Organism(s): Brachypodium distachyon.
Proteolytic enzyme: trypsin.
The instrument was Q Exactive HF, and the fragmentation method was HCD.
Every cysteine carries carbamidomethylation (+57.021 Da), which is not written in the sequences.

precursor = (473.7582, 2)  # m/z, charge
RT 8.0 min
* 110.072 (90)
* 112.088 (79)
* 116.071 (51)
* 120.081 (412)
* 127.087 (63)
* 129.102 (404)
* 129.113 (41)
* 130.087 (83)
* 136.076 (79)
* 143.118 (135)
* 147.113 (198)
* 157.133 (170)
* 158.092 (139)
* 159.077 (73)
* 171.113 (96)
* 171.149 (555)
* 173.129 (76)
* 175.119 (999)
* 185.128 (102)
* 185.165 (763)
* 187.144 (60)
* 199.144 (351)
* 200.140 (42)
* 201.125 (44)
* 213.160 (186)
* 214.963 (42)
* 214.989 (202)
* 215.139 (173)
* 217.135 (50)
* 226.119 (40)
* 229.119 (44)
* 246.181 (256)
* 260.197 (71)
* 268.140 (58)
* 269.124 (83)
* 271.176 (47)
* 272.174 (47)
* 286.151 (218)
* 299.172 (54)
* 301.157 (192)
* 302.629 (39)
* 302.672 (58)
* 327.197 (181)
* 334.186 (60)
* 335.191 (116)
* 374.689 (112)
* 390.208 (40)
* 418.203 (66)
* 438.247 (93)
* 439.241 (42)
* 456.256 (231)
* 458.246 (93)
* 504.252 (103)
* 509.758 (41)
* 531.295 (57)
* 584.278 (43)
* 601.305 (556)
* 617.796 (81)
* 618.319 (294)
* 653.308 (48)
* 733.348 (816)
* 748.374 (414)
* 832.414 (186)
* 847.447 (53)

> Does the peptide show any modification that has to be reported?
Negative.

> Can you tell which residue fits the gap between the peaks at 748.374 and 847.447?
The distance between the peaks is 99.073, which fits the residue mass of valine (V), 99.068.

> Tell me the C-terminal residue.
The residue is arginine (R).

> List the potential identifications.
* VVFPNSQR	0.99

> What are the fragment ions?
175.119 is y_1, 601.305 is y_5, 171.149 is a_2, 748.374 is y_6, 120.081 is immonium F, 199.144 is b_2, 286.151 is y_2-NH3, 301.157 is y_5(2+), 158.092 is y_1-NH3, 374.689 is y_6(2+), 504.252 is y_4, 112.088 is immonium R-NH3, 847.447 is y_7, 584.278 is y_5-NH3, 129.113 is immonium R, 390.208 is y_3

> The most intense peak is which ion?
The peak at m/z 175.119 is assigned to y_1, which represents the last residue (R), charge 1+.

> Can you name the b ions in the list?
b2.

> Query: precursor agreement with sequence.
theoretical_mz=473.7589; error=-1.4 ppm.

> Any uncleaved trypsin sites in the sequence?
No missed sites.